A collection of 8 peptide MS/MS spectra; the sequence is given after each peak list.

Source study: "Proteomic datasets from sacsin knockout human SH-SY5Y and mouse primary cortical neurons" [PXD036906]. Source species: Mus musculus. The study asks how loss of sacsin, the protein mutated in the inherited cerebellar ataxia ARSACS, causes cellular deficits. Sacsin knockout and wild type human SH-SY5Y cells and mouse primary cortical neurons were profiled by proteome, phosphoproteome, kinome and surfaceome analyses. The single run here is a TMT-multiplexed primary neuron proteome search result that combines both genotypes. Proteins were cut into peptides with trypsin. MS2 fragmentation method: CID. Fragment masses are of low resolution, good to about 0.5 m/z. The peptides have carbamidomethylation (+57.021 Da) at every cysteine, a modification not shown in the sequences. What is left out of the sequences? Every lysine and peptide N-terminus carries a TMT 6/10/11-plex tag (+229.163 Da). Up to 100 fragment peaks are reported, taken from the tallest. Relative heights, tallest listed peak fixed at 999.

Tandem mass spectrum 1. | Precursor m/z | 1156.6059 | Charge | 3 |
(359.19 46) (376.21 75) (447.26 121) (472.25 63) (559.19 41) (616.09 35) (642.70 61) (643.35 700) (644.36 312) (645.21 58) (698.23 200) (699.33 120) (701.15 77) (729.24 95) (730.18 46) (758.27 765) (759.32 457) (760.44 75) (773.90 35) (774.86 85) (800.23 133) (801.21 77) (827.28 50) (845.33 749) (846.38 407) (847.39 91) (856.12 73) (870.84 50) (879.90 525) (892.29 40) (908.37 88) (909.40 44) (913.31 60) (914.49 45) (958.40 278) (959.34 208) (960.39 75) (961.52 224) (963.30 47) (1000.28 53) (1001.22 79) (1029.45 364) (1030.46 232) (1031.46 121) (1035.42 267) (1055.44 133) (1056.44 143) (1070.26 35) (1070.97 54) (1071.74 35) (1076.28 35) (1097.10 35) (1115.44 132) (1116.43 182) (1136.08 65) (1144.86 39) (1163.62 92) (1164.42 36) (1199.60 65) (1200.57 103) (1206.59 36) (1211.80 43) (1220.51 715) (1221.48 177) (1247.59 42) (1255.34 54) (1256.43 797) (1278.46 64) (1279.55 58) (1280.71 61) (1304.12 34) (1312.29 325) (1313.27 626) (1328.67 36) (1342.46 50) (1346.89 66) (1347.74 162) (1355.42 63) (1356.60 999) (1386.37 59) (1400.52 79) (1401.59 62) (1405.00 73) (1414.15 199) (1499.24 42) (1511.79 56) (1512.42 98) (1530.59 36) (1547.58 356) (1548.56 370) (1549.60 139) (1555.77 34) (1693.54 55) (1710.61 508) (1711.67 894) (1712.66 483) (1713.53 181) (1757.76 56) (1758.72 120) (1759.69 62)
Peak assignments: 376.21 = y1, 447.26 = y2, 472.25 = b2, 643.35 = y4, 644.36 = y4+i, 698.23 = b4, 699.33 = b4+i, 758.27 = y5, 759.32 = y5+i, 773.90 = y13^2, 827.28 = y6-H2O, 845.33 = y6, 846.38 = y6+i, 879.90 = y15^2, 908.37 = b6, 909.40 = b6+i, 958.40 = y7, 959.34 = y7+i, 961.52 = b14^2, 1029.45 = y8, 1030.46 = y8+i, 1035.42 = b15^2, 1055.44 = b7, 1163.62 = b18^2, 1199.60 = y10, 1220.51 = b19^2, 1280.71 = y21^2, 1312.29 = b21^2, 1328.67 = y11, 1400.52 = b10, 1401.59 = b10+i, 1547.58 = b11, 1548.56 = b11+i, 1710.61 = b12, 1757.76 = y15
Match: ELPEPLFTDEFYPNFAEGIALSDPVAK
Assignment confidence: 99%
Lower-ranked matches: n/a
Calculated monoisotopic mass: 3466.7954 Da; Error: +0.1 ppm; Bond coverage: 19 of 26; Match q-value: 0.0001; Protein's organism: Mus musculus

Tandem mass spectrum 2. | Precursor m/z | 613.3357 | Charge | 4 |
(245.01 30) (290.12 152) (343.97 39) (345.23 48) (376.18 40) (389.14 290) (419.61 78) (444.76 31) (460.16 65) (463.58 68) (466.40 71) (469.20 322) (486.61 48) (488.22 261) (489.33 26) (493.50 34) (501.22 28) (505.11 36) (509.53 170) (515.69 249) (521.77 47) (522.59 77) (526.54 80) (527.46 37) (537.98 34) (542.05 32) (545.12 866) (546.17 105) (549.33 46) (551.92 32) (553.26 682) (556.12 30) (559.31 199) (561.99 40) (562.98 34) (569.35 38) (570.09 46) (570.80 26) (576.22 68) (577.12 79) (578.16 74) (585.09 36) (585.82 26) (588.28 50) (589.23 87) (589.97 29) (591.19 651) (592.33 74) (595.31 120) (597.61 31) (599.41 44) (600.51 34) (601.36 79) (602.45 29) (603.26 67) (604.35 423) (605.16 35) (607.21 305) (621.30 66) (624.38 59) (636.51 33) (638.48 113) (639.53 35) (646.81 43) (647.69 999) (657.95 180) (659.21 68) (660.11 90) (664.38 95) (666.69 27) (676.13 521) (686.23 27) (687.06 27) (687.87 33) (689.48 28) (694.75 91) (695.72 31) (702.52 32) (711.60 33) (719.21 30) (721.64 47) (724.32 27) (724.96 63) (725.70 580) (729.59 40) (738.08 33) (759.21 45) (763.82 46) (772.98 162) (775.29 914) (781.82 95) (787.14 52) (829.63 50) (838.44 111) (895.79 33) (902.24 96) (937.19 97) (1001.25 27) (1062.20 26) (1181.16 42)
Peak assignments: 345.23 = y3, 460.16 = y4, 488.22 = y9^2, 553.26 = b3-NH3, 589.23 = y5, 657.95 = y13-H2O^2, 694.75 = b11^2, 772.98 = b13-H2O^2, 775.29 = y7, 781.82 = b13^2, 838.44 = b14^2
Match: VQLVQHAIQAASSIDAEDGLR
Assignment confidence: 99%
Lower-ranked matches: n/a
Calculated monoisotopic mass: 2449.3128 Da; Error: +0.4 ppm; Bond coverage: 7 of 20; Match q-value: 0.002; Protein's organism: Mus musculus

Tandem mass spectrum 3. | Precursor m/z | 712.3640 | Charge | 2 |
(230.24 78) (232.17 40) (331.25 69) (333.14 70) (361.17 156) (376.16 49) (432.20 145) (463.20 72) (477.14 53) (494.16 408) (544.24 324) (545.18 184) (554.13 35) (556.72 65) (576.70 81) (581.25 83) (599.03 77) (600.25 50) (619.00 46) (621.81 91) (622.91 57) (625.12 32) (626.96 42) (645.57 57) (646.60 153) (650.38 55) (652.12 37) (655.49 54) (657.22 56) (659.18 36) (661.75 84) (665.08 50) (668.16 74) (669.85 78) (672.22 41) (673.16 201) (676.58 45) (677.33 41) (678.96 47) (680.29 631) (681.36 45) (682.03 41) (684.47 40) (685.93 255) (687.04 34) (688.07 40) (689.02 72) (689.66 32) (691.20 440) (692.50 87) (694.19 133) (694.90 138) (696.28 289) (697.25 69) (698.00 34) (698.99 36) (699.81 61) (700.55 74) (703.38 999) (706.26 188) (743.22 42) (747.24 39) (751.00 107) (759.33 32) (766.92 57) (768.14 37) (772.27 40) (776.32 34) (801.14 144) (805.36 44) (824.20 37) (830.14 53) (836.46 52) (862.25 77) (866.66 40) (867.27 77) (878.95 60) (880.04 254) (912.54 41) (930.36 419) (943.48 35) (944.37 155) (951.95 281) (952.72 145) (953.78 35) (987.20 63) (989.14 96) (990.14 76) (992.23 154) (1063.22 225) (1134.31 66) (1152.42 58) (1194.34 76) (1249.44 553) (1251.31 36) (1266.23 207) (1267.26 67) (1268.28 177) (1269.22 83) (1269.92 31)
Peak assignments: 333.14 = a1, 361.17 = b1, 432.20 = b2, 477.14 = y4-NH3, 494.16 = y4, 673.16 = b4, 703.38 = precursor-H2O^2, 751.00 = y6, 801.14 = b5, 862.25 = y7-NH3, 930.36 = b6, 992.23 = y8, 1063.22 = y9, 1134.31 = b8, 1249.44 = b9
Match: MALQQEGFDR
Assignment confidence: 99%
Lower-ranked matches: n/a
Calculated monoisotopic mass: 1422.7128 Da; Error: +0.4 ppm; Bond coverage: 7 of 9; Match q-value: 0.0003; Protein's organism: Mus musculus

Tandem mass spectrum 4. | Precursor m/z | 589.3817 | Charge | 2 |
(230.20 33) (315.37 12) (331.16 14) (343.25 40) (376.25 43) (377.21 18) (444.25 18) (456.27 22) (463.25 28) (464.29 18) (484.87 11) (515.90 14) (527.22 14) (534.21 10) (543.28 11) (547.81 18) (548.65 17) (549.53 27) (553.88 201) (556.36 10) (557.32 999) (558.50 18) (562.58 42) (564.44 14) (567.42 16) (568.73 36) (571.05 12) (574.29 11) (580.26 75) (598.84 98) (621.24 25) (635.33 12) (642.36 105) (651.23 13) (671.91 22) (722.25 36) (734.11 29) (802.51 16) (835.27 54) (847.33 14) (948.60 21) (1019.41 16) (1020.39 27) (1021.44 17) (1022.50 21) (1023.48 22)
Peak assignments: 376.25 = y1, 463.25 = y2, 557.32 = b3, 558.50 = b3+i, 580.26 = precursor-H2O^2, 621.24 = y4
Match: TILGTSK
Assignment confidence: 98%
Lower-ranked matches: n/a
Calculated monoisotopic mass: 1176.7484 Da; Error: +0.4 ppm; Bond coverage: 3 of 6; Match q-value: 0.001

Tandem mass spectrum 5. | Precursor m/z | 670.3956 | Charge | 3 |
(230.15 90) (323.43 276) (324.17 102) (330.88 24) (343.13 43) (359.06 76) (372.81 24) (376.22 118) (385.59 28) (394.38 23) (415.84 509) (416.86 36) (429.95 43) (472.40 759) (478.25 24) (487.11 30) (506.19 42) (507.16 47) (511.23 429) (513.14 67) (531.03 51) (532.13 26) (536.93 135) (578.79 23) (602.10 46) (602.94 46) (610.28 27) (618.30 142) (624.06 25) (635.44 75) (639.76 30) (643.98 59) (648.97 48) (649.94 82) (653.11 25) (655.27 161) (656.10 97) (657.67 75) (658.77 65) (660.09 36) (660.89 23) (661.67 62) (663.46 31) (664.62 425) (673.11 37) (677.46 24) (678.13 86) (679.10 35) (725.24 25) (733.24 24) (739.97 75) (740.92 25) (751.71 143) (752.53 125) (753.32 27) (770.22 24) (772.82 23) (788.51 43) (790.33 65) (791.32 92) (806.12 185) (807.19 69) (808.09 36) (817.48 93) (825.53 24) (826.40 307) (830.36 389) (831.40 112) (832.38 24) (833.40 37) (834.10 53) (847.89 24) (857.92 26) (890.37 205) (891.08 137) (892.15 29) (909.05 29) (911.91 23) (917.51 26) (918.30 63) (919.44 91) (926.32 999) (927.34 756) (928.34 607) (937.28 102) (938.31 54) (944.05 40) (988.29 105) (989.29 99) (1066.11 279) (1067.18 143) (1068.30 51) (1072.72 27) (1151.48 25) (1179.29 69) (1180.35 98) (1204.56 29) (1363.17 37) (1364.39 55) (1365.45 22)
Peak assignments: 376.22 = y1, 415.84 = y3^2, 429.95 = b2, 472.40 = y4^2, 513.14 = b3-H2O, 531.03 = b3, 536.93 = y5^2, 664.62 = precursor-H2O^3, 678.13 = b4, 679.10 = b4+i, 733.24 = y2, 739.97 = y8^2, 790.33 = y9^2, 806.12 = b5, 807.19 = b5+i, 817.48 = b10^2, 826.40 = y10^2, 830.36 = y3, 831.40 = y3+i, 937.28 = b6, 938.31 = b6+i, 1066.11 = b7, 1067.18 = b7+i, 1179.29 = b8
Match: EATFQMELPKK
Assignment confidence: 99%
Lower-ranked matches: n/a
Calculated monoisotopic mass: 2008.1636 Da; Error: +0.7 ppm; Bond coverage: 10 of 10; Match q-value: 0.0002; Protein's organism: Bos taurus

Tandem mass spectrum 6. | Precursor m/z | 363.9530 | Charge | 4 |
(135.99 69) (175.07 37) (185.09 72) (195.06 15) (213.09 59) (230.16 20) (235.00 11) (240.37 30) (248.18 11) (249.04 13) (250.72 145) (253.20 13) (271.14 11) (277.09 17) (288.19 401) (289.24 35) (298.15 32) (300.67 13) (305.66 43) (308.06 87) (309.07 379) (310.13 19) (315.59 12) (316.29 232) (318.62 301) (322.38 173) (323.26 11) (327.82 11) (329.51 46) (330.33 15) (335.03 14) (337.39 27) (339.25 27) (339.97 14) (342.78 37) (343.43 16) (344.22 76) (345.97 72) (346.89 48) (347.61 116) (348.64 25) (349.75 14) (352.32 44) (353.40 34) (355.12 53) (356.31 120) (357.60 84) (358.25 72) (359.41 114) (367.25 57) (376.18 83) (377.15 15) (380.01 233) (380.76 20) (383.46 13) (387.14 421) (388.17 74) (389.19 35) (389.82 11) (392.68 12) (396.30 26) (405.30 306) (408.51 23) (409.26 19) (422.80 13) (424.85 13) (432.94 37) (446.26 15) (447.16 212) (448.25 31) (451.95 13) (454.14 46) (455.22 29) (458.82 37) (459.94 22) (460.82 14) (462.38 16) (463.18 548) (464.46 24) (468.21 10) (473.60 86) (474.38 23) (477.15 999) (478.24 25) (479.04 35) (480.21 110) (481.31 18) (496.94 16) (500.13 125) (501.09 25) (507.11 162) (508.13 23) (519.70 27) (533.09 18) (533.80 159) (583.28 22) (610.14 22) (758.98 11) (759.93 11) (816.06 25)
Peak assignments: 135.99 = immonium Y, 175.07 = y1, 250.72 = y4^2, 288.19 = y2, 316.29 = y8^3 or a2, 318.62 = b7^3, 344.22 = b2, 347.61 = y6^2, 356.31 = b8^3, 359.41 = precursor-H2O^4, 380.01 = b5^2, 387.14 = y3, 388.17 = y3+i, 405.30 = y7^2, 473.60 = y8^2, 477.15 = b7^2, 500.13 = y4, 501.09 = y4+i, 507.11 = b3, 508.13 = b3+i, 533.80 = b8^2
Match: GGYHDGHLVIR
Assignment confidence: 99%
Lower-ranked matches: n/a
Calculated monoisotopic mass: 1451.7836 Da; Error: -0.5 ppm; Bond coverage: 8 of 10; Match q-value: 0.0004; Protein's organism: Mus musculus

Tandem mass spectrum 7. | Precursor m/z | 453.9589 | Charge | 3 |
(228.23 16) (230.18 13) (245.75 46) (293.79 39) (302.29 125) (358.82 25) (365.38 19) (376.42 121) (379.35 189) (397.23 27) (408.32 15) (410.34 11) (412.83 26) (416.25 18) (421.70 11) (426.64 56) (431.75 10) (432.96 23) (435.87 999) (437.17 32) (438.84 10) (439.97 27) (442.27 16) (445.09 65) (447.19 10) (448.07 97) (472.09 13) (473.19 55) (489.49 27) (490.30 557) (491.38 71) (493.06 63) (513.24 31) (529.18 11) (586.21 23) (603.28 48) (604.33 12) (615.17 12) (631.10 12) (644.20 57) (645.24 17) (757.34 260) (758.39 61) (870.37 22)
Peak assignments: 245.75 = y2^2, 302.29 = y3^2, 358.82 = y4^2, 376.42 = y1, 379.35 = b5^2, 426.64 = b6-H2O^2, 435.87 = b6^2, 448.07 = precursor-H2O^3, 490.30 = y2, 491.38 = y2+i, 513.24 = y7-H2O^2, 586.21 = y3-NH3, 603.28 = y3, 604.33 = y3+i, 644.20 = b4, 645.24 = b4+i, 757.34 = b5, 758.39 = b5+i, 870.37 = b6
Match: SVIDIINK
Assignment confidence: 95%
Lower-ranked matches: n/a
Calculated monoisotopic mass: 1358.8539 Da; Error: +0.7 ppm; Bond coverage: 4 of 7; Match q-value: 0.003; Protein's organism: Mus musculus

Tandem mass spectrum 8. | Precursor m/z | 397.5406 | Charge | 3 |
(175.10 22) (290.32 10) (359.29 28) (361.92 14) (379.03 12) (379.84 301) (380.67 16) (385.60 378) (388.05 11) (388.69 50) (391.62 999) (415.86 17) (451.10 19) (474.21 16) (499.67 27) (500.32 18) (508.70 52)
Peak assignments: 175.10 = y1, 391.62 = precursor-H2O^3, 499.67 = b6-H2O^2, 508.70 = b6^2
Match: DRDREDR
Assignment confidence: 85%
Lower-ranked matches: n/a
Calculated monoisotopic mass: 1189.6003 Da; Error: -0.2 ppm; Bond coverage: 1 of 6; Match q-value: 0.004